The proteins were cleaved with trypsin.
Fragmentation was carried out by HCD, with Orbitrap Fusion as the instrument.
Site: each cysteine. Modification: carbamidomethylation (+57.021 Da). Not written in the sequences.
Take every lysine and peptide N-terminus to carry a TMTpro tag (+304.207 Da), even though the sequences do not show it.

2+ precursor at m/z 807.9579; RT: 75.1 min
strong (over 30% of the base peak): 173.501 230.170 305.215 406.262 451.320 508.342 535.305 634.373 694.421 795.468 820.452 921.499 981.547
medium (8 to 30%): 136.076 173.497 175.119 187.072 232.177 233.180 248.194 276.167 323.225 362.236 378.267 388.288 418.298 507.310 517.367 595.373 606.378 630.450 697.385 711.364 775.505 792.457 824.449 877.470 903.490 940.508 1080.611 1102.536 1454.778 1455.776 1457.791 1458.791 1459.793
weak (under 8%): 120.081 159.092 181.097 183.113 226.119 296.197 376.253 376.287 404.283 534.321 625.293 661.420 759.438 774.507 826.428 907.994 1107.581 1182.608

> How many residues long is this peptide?
Residues: 8.

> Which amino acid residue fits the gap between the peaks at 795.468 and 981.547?
The gap equals 186.079 and corresponds to tryptophan (W), which has a residue mass of 186.079.

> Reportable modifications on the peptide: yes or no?
No modifications to list.

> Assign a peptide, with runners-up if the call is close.
TEVWTWGK - very strong, 99%

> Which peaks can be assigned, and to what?
451.320 -> y1 +K, 508.342 -> y2 +G, 694.421 -> y3 +W, 795.468 -> y4 +T, 981.547 -> y5 +W, 1080.611 -> y6 +V, 406.262 -> b1 +T, 535.305 -> b2 +E, 634.373 -> b3 +V, 820.452 -> b4 +W, 921.499 -> b5 +T, 1107.581 -> b6 +W, 903.490 -> b5-H2O, 378.267 -> a1, 507.310 -> a2, 606.378 -> a3, 792.457 -> a4, 159.092 -> immonium W, 305.215 -> cleaved tag